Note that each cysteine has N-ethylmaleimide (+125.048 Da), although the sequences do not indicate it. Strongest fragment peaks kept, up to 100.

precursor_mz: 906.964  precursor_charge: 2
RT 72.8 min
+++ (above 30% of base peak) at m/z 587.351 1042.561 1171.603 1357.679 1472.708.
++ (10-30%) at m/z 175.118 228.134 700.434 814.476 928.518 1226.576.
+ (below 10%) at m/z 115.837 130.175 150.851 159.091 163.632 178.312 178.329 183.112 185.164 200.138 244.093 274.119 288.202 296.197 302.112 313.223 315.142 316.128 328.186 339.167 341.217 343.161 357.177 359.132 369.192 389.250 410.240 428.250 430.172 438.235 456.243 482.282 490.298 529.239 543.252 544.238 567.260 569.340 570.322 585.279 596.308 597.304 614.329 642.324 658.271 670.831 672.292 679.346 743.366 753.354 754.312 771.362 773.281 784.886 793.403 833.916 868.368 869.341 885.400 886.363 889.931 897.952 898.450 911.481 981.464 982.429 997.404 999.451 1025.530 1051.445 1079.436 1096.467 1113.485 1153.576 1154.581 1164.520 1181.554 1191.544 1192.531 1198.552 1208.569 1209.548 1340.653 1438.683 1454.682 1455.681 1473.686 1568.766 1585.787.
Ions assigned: [(159.091, "imm. W"), (175.118, "y1"), (200.138, "a3"), (228.134, "b3"), (244.093, "int(EN)"), (274.119, "int(DW-CO)"), (288.202, "y2"), (302.112, "int(DW)"), (313.223, "a4"), (316.128, "int(WE)"), (328.186, "int(VLD)"), (341.217, "b4"), (389.250, "y3"), (428.250, "a5"), (430.172, "int(WEN)"), (438.235, "b5-H2O"), (456.243, "b5"), (490.298, "y4"), (544.238, "int(LDWE)"), (569.340, "y5-H2O"), (570.322, "y5-NH3"), (587.351, "y5"), (614.329, "a6"), (642.324, "b6"), (670.831, "y11-NH3(2+)"), (679.346, "y11(2+)"), (700.434, "y6"), (743.366, "a7"), (753.354, "b7-H2O"), (771.362, "b7"), (784.886, "y13-NH3(2+)"), (793.403, "y13(2+)"), (814.476, "y7"), (885.400, "b8"), (897.952, "precursor-H2O(2+)"), (898.450, "precursor-NH3(2+)"), (928.518, "y8"), (982.429, "b9-NH3"), (999.451, "b9"), (1025.530, "y9-NH3"), (1042.561, "y9"), (1096.467, "b10-NH3"), (1113.485, "b10"), (1154.581, "y10-NH3"), (1171.603, "y10"), (1208.569, "b11-H2O"), (1209.548, "b11-NH3"), (1226.576, "b11"), (1340.653, "y11-NH3"), (1357.679, "y11"), (1455.681, "y12-NH3"), (1472.708, "y12"), (1568.766, "y13-NH3"), (1585.787, "y13")]
Best hit: GAVLDWENNNLPTTLR
How sure: confident, 99%
Chemical formula: C79H125N23O26; Calculated monoisotopic mass: 1811.9166 Da

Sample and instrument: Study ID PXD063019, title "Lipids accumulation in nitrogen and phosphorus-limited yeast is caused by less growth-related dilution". Species in the dataset: Yarrowia lipolytica and Rhodotorula toruloides. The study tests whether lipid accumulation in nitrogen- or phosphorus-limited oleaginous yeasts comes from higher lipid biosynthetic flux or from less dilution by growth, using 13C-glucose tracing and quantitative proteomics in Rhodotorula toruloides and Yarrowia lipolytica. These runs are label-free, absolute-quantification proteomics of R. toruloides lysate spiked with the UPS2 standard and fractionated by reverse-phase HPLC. Recorded for this sample: strain: IFO0880; material: cells; method: label-free data-dependent acquisition, Orbitrap Fusion Lumos. Enzymatic digestion was performed using trypsin. Ion dissociation was performed by HCD.